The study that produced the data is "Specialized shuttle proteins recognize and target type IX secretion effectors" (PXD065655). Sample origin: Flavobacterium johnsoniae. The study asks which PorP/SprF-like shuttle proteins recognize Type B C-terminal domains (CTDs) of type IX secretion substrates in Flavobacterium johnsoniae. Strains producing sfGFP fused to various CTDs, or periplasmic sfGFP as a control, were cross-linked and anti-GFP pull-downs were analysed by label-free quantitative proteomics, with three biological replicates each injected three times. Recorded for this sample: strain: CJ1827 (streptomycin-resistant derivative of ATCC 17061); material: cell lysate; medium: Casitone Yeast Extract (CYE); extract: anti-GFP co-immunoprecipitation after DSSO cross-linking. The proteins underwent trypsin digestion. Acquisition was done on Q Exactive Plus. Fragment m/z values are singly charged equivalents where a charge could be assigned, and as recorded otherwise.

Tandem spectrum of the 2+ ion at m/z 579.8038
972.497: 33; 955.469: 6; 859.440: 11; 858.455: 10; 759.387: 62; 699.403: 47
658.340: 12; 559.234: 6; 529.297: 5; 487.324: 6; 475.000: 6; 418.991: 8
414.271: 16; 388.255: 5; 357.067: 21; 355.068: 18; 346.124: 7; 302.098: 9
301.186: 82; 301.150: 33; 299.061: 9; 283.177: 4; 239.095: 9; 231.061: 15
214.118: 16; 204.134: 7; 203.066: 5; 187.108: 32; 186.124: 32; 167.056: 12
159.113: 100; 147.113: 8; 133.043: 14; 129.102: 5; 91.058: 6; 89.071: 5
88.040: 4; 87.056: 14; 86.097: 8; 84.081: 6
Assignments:
y1 +K: 147.113
y2 +G: 204.134
y3 +P: 301.186
y4 +L: 414.271
y5 +D: 529.297
y6 +E: 658.340
y7 +T: 759.387
y8 +V: 858.455
y9 +N: 972.497
b2 +SV: 187.108
b3 +N: 301.150
b9: 955.469
y1-H2O: 129.102
y2-H2O: 186.124
y3-H2O: 283.177
a2: 159.113
VN internal: 214.118
TED internal: 346.124
imm K-NH3: 84.081
imm L/I: 86.097
imm N: 87.056
imm D: 88.040
Top candidate: SVNVTEDLPGK, 0.99
Mods: none
Calculated mass: 1157.5928 Da
Error: +0.2 ppm
Intensity explained: 70%
Backbone bonds with an ion: 9 of 10
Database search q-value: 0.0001
From protein: Chromosome partitioning protein ParA (SAMN05444388_10241, A0A1M6XSP6)
Organism: Flavobacterium johnsoniae
Order not fixed by the main ion series: S1-V2